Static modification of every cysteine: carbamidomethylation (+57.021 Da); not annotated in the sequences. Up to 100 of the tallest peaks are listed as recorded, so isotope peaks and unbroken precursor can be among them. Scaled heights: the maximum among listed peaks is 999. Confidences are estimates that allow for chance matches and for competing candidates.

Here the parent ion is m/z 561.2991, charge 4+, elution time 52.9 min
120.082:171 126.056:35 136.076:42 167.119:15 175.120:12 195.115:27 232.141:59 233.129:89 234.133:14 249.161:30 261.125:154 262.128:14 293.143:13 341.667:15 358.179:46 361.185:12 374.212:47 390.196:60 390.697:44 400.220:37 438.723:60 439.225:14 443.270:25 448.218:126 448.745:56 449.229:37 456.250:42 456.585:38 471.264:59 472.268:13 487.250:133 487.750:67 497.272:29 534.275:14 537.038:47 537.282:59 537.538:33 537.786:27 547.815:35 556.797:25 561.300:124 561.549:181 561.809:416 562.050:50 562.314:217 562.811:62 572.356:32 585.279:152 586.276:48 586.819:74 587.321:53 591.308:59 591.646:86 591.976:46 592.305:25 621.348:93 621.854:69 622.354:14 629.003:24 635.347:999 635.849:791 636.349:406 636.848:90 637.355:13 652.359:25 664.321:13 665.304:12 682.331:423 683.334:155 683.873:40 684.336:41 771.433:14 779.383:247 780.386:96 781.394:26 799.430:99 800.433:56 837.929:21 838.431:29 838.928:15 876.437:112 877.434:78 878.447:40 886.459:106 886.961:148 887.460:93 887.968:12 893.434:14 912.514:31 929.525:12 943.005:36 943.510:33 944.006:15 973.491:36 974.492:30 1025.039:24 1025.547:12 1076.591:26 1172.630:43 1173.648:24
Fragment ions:
  120.082 imm(F)
  136.076 imm(Y)
  167.119 a_2
  175.120 y_1
  195.115 b_2
  232.141 y_2
  233.129 int(PY-CO)
  234.133 int(PY-CO) isotope
  261.125 int(PY)
  262.128 int(PY) isotope
  293.143 y_5++
  341.667 y_6++
  358.179 b_3
  361.185 y_3
  374.212 int(PYL)
  390.196 y_7++
  390.697 y_7++ isotope
  438.723 y_8++
  439.225 y_8++ isotope
  443.270 a_4
  448.218 y_4
  471.264 b_4
  472.268 b_4 isotope
  487.250 y_9++
  487.750 y_9++ isotope
  537.038 y_19++++
  556.797 precursor-H2O++++
  561.300 precursor++++
  561.549 precursor++++ isotope
  585.279 y_5
  591.308 y_16+++
  591.646 y_16+++ isotope
  591.976 y_16+++ 2nd isotope
  592.305 y_16+++ 3rd isotope
  629.003 y_17+++
  635.347 b_11++
  635.849 b_11++ isotope
  636.349 b_11++ 2nd isotope
  636.848 b_11++ 3rd isotope
  652.359 int(PPRPGF)
  664.321 y_6-H2O
  665.304 y_6-NH3
  682.331 y_6
  683.334 y_6 isotope
  683.873 b_12++
  684.336 y_6 2nd isotope
  779.383 y_7
  780.386 y_7 isotope
  781.394 y_7 2nd isotope
  837.929 y_15++
  838.431 y_15++ isotope
  838.928 y_15++ 2nd isotope
  876.437 y_8
  877.434 y_8 isotope
  886.459 y_16++
  886.961 y_16++ isotope
  887.460 y_16++ 2nd isotope
  887.968 y_16++ 3rd isotope
  943.005 y_17++
  943.510 y_17++ isotope
  944.006 y_17++ 2nd isotope
  973.491 y_9
  974.492 y_9 isotope
Candidates, best first:
#1 PPYLPPRPGFFPPPPHSEGR | secure
Mods: none
Formula: C108H152N28O25
Theoretical neutral mass: 2241.1483 Da
Precursor mass error: +8.4 ppm
Explained intensity: 76%
From protein: Melanoma inhibitory activity protein 2 (MIA2, Q96PC5)
Position in protein: 1368-1387
Taxon: Homo sapiens
Order taken from the database: P6-F11

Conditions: Material from Homo sapiens was analysed. Fragmentation | HCD.